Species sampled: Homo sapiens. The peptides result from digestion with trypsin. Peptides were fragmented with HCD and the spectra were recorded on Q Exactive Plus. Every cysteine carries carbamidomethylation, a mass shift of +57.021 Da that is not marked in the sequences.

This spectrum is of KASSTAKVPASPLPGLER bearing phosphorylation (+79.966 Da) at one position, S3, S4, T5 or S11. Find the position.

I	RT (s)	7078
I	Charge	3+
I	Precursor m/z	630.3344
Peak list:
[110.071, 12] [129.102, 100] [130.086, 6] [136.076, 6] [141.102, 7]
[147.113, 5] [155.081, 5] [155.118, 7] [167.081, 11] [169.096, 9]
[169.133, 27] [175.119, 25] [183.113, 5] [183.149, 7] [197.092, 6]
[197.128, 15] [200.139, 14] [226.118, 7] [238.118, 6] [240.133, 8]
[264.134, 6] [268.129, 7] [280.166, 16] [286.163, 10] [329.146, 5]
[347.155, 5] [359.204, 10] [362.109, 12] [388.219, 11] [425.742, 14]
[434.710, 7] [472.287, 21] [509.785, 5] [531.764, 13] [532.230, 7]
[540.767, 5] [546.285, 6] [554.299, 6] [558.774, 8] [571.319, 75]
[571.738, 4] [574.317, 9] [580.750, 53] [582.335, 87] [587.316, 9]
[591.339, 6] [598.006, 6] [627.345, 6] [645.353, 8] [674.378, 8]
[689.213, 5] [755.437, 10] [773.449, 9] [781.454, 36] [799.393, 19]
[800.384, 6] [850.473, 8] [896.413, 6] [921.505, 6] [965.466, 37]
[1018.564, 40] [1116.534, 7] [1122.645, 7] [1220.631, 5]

The modification is on S11: KASSTAKVPAS[Phospho]PLPGLER. Fits S11, not T5: y10^2 at 558.774, b7 at 674.378 and b8 at 773.449. It is S11, and not S4, that fits y10^2 at 558.774, b7 at 674.378 and b8 at 773.449. Modification at S11 explains y10^2 at 558.774, b7 at 674.378 and b8 at 773.449; modification at S3 does not.

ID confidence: firm, 99%
Identified fragments: [(571.319, "y5"), (1018.564, "y10-H3PO4"), (781.454, "y7"), (175.119, "y1"), (425.742, "y8-H3PO4^2"), (200.139, "b2"), (388.219, "STAK internal"), (755.437, "b8-H2O"), (286.163, "y5^2"), (773.449, "b8"), (850.473, "y8-H3PO4"), (674.378, "b7"), (558.774, "y10^2"), (1116.534, "y10"), (546.285, "b6"), (554.299, "y5-NH3"), (921.505, "y9-H3PO4"), (183.113, "b2-NH3"), (509.785, "y10-H3PO4^2"), (347.155, "ASST internal")]